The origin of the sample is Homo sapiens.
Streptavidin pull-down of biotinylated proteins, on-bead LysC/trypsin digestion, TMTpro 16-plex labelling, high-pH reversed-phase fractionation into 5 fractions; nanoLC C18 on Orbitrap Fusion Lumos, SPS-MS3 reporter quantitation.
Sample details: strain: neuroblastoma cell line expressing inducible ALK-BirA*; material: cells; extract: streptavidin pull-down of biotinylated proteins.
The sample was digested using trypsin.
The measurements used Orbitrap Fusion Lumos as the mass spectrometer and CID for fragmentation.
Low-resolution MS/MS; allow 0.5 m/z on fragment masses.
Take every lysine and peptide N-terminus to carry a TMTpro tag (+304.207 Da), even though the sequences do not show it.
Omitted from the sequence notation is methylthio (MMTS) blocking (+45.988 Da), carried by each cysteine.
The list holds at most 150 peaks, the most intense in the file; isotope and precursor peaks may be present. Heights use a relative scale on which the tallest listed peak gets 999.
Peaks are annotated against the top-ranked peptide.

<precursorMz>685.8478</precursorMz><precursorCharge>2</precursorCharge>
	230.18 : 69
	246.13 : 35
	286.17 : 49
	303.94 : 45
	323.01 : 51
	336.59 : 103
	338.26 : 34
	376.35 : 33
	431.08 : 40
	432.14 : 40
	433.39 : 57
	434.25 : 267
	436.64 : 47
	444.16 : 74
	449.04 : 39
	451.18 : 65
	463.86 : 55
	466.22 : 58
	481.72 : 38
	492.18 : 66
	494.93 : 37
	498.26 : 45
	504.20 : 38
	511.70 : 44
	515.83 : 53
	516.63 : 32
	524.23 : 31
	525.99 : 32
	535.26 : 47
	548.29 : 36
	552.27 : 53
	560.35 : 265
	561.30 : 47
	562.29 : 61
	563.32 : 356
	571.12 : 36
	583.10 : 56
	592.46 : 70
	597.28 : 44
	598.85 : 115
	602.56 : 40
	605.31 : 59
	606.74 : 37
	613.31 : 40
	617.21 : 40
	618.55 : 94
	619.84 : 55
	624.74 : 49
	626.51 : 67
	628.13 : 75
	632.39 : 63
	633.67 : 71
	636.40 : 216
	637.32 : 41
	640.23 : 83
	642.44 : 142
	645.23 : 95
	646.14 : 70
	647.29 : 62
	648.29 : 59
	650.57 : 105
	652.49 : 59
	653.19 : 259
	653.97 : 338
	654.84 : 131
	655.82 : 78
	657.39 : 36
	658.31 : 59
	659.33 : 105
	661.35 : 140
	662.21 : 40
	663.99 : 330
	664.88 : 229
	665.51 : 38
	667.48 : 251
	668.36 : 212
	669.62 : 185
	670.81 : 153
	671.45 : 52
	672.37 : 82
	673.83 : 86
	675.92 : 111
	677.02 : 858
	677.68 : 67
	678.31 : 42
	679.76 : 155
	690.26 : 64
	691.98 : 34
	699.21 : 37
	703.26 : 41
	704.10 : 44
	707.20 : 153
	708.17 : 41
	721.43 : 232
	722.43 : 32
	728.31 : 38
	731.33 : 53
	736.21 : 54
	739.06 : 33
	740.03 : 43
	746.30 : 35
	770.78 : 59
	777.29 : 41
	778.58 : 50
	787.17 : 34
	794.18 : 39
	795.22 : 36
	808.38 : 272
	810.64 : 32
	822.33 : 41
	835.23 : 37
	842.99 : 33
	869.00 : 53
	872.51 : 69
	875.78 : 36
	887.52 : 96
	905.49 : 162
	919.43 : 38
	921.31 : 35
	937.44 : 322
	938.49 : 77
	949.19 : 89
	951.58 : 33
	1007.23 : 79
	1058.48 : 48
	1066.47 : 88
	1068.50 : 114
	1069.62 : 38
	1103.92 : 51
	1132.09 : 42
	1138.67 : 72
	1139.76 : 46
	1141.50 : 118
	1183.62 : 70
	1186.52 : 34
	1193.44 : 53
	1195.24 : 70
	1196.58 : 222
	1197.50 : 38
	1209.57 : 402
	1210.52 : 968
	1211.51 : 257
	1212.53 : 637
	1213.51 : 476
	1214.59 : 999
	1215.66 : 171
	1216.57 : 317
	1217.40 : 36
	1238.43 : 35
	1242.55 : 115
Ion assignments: y3 (466.22) | y6 (707.20) | y7 (808.38) | y8 (937.44) | b1 (434.25) | b2 (563.32) | b4 (721.43) | b6 (905.49) | b7 (1068.50) | b8 (1196.58) | y2-NH3 (286.17) | y8-H2O (919.43) | b6-H2O (887.52) | a3 (636.40) | p-H2O++ (677.02) | y6 13C (708.17) | b4 13C (722.43) | y8 13C (938.49) | b7 13C (1069.62) | b8 13C (1197.50)
First choice: EETGPSYQR
Match confidence: almost certain
Not ruled out: n/a
Elemental formula: C52[13C]7H92N14[15N]2O21
Precursor mass error: +0.9 ppm
Bonds covered: 7 of 8
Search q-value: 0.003
Protein match: Synaptopodin-2 (SYNPO2, Q9UMS6)
Protein positions: 158-166
Species: Homo sapiens
Precursor neutral mass: 1369.681 Da
Residues whose order the peaks leave open: P5-S6